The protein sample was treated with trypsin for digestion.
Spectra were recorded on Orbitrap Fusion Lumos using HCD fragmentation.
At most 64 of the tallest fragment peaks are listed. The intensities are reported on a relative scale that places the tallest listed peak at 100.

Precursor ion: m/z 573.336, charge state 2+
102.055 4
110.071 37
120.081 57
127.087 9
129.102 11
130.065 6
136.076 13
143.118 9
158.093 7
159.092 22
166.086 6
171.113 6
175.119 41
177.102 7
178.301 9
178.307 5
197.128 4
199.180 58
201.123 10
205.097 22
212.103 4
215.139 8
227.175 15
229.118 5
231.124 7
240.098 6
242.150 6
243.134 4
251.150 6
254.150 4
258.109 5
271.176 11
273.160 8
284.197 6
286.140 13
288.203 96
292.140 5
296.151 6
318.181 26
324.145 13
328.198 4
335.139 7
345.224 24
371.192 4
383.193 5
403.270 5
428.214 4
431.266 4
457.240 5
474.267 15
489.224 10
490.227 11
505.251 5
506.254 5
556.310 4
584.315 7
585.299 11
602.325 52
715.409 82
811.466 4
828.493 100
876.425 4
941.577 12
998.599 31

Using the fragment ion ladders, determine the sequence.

In neutral form, the 2+ precursor at m/z 573.336 has a mass of 1144.657 Da.

y fragments, read from the C-terminus, starting with one water and one proton (19.018):
y1 175.119: +156.101 = R
y2 288.203: +113.084 = L/I
y3 345.224: +57.021 = G
y4 474.267: +129.043 = E
y5 602.325: +128.058 = Q
y6 715.409: +113.084 = L/I
y7 828.493: +113.084 = L/I
y8 941.577: +113.084 = L/I
y9 998.599: +57.022 = G
Taking the last y ion from MH+ leaves 147.07 = F

b ladder (N-terminus first), start = proton (1.007):
b2 205.097: +204.090 = tentatively F + G, order unknown
b3 318.181: +113.084 = L/I
b4 431.266: +113.085 = L/I

The peptide matched here is FGILIQEGIR; its mass is calculated as 1144.660 Da. The mass differences alone cannot distinguish L from I.

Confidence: firm, 99%
Ion assignments:
102.055	immonium E
120.081	immonium F
143.118	internal GI-CO
158.093	y1-NH3
171.113	internal GI
175.119	y1
177.102	a2
199.180	internal IL-CO
205.097	b2
227.175	internal IL
240.098	internal QE-H2O
242.150	internal IQ
258.109	internal QE
271.176	y2-NH3
284.197	internal GIL
288.203	y2
318.181	b3
328.198	y3-NH3
345.224	y3
371.192	internal IQE
403.270	a4
428.214	internal IQEG
431.266	b4
457.240	y4-NH3
474.267	y4
584.315	y5-H2O
585.299	y5-NH3
602.325	y5
715.409	y6
811.466	y7-NH3
828.493	y7
941.577	y8
998.599	y9